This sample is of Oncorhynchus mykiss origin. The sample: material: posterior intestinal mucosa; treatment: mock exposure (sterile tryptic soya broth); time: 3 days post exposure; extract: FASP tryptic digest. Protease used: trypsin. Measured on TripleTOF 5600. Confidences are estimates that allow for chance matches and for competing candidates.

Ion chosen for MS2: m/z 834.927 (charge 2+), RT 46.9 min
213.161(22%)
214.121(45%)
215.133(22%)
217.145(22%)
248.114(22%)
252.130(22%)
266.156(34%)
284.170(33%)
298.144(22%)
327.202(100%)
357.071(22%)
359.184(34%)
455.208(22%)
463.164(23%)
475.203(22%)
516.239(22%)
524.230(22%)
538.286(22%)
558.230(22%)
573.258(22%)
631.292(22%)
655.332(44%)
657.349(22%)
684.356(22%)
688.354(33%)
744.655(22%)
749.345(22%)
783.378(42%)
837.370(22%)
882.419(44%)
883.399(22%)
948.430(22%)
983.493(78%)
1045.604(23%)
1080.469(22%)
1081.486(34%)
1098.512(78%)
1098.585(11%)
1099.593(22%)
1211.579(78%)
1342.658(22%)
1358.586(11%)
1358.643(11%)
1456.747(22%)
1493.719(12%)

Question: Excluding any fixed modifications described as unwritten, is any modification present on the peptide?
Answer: None to report.

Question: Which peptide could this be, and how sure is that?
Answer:
1. LVNMLDTVQENQHK | very high

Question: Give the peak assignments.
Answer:
213.161  b2
284.170  y2
327.202  b3
783.378  y6
983.493  y8
1081.486  y9-NH3
1098.512  y9
1211.579  y10
1342.658  y11

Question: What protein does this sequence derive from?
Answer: Serum deprivation-response protein (LOC110495627, A0A8C7P6G2), residues 78 to 91 (other genes whose proteins hold it: 1).

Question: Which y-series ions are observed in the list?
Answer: y2, y6, y8, y9, y10 and y11.

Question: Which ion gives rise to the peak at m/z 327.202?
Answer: The peak at m/z 327.202 belongs to b3, i.e. the first 3 residues (LVN), charge 1+.

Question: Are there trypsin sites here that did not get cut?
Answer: There are none.